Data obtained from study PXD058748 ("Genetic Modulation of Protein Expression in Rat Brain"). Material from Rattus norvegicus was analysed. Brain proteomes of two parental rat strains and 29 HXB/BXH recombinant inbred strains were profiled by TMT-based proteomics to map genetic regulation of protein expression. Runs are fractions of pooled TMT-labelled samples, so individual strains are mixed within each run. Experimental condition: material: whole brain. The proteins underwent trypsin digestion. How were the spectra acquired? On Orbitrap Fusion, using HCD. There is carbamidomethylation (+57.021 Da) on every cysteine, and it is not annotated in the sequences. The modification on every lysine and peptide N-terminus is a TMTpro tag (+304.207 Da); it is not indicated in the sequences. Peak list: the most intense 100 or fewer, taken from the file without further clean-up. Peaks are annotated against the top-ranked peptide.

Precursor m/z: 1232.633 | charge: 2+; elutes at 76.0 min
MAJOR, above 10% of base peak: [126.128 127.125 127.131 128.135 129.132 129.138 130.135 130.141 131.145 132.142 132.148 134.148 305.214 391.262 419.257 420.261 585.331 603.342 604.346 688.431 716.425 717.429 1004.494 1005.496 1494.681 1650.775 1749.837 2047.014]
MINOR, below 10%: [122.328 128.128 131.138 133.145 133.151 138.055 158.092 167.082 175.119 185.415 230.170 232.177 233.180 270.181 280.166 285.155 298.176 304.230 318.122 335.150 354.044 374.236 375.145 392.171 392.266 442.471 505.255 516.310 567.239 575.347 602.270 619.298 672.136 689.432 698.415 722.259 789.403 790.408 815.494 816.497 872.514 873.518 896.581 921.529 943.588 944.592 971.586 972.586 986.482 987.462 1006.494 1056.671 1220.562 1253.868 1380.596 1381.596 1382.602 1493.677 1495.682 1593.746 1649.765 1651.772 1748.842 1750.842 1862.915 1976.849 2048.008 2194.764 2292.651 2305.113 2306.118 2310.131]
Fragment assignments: y1 +R (175.119) | y2 +C (335.150) | y3 +G (392.171) | y4 +L (505.255) | y5 +N (619.298) | y7 +GL (789.403) | y9 +SQ (1004.494) | y11 +TD (1220.562) | y12 +C (1380.596) | y13 +L (1493.677) | y15 +GV (1649.765) | y16 +V (1748.842) | b1 +N (419.257) | b2 +P (516.310) | b3 +S (603.342) | b4 +I (716.425) | b5 +V (815.494) | b6 +G (872.514) | b7 +V (971.586) | y1-NH3 (158.092) | y2-NH3 (318.122) | y3-NH3 (375.145) | y5-NH3 (602.270) | y9-H2O (986.482) | y9-NH3 (987.462) | b3-H2O (585.331) | b4-H2O (698.415) | a1 (391.262) | a3 (575.347) | a4 (688.431) | a7 (943.588) | IVG internal (270.181) | PSI-H2O internal (280.166) | GLN internal (285.155) | PSI internal (298.176) | intact tag (305.214) | reporter (126.128) | reporter (127.125) | reporter (127.131) | reporter (128.128) | reporter (128.135) | reporter (129.132) | reporter (129.138) | reporter (130.135) | reporter (130.141) | reporter (131.138) | reporter (131.145) | reporter (132.142) | reporter (132.148) | reporter (133.145) | reporter (133.151) | reporter (134.148) | a1 iso1 (392.266) | b1 iso1 (420.261) | b3 iso1 (604.346) | a4 iso1 (689.432) | b4 iso1 (717.429) | y7 iso1 (790.408) | b5 iso1 (816.497) | b6 iso1 (873.518) | a7 iso1 (944.592) | b7 iso1 (972.586) | y9 iso1 (1005.496) | y9 iso2 (1006.494)
Candidate sequences:
#1 NPSIVGVLCTDSQGLNLGCR (99%)
Mods: only the fixed ones | Elemental formula: C96[13C]7H175N29[15N]2O34S2 | Calculated mass: 2463.2535 Da | Bond coverage: 16 of 19 | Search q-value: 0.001 | Source protein: Ragulator complex protein LAMTOR5 (Lamtor5, D3ZF11) | Protein's organism: Rattus norvegicus | Neutral mass: 2463.251 Da | Order not shown by the fragments: T10-D11, S12-Q13, G14-L15